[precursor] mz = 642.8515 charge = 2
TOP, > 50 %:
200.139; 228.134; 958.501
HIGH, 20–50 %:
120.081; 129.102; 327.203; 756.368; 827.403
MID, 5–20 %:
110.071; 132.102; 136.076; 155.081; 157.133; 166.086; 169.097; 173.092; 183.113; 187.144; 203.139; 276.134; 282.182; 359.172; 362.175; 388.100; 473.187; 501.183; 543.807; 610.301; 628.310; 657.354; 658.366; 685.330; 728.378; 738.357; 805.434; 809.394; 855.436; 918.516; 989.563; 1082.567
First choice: NIVPGFGPTAGAAI - good
PTMs: none
Calculated monoisotopic mass: 1283.6874 Da
Intensity explained: 57%
Backbone bonds with an ion: 5 of 13
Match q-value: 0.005
Species: Homo sapiens
Measured neutral mass: 1283.688 Da
Residues whose order the peaks leave open: N1-I2, P4-F6, G7-A12
Peak annotations:
mz,ion
120.081,imm. F
132.102,y1
155.081,internal PG
173.092,internal TA
200.139,a2
203.139,y2
228.134,b2
327.203,b3
359.172,internal PGFG
657.354,y8
958.501,y11
1082.567,b12

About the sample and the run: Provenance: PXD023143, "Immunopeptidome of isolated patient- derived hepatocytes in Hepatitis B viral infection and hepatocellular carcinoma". Source species: Homo sapiens. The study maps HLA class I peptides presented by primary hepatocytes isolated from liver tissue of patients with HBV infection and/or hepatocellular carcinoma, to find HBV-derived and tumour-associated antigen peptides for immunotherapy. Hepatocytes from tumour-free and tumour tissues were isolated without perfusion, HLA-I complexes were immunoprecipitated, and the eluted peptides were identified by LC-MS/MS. Sample conditions: extract: HLA-I bound peptides (immunoprecipitation). Prep note: protease digestion skipped. Acquisition: HCD on Orbitrap Fusion Lumos.